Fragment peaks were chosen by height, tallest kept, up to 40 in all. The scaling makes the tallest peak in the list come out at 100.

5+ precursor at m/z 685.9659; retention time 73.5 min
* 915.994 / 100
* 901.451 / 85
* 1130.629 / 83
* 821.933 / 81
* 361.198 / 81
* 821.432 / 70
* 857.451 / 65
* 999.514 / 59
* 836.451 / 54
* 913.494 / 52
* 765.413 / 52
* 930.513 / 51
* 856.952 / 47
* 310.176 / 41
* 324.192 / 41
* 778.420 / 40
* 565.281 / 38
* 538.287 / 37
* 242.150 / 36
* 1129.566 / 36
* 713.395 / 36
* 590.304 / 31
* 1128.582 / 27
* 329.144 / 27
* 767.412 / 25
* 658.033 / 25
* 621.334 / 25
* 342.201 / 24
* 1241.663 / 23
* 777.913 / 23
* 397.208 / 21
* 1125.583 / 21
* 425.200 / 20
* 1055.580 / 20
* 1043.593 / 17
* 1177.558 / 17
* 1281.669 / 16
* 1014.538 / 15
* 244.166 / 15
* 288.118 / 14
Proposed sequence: DNVILSDIRKPPAHVFHSGPFVYANILDYK
Estimated probability: 0.60
Measured neutral mass: 3424.793 Da
What each peak is:
* 915.994 / 100 n/a
* 901.451 / 85 n/a
* 1130.629 / 83 n/a
* 821.933 / 81 n/a
* 361.198 / 81 n/a
* 821.432 / 70 n/a
* 857.451 / 65 n/a
* 999.514 / 59 y8
* 836.451 / 54 y7
* 913.494 / 52 n/a
* 765.413 / 52 y6
* 930.513 / 51 n/a
* 856.952 / 47 n/a
* 310.176 / 41 y2
* 324.192 / 41 n/a
* 778.420 / 40 n/a
* 565.281 / 38 n/a
* 538.287 / 37 y4
* 242.150 / 36 n/a
* 1129.566 / 36 n/a
* 713.395 / 36 n/a
* 590.304 / 31 n/a
* 1128.582 / 27 n/a
* 329.144 / 27 b3
* 767.412 / 25 n/a
* 658.033 / 25 n/a
* 621.334 / 25 n/a
* 342.201 / 24 n/a
* 1241.663 / 23 n/a
* 777.913 / 23 n/a
* 397.208 / 21 n/a
* 1125.583 / 21 n/a
* 425.200 / 20 y3
* 1055.580 / 20 n/a
* 1043.593 / 17 n/a
* 1177.558 / 17 n/a
* 1281.669 / 16 n/a
* 1014.538 / 15 n/a
* 244.166 / 15 n/a
* 288.118 / 14 n/a
Apparently also in the isolation window: LQSILNIGNFPR (2+), giving b2 242.15, y5 590.30, y8 930.51, y9 1043.59, y10 1130.63

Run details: The specimen is from Mus musculus. Sample conditions: material: nuclear extract; extract: GFP-trap immunoprecipitate. Proteins were cut into peptides with trypsin. MS2 spectra: HCD, acquired on Q Exactive HF-X.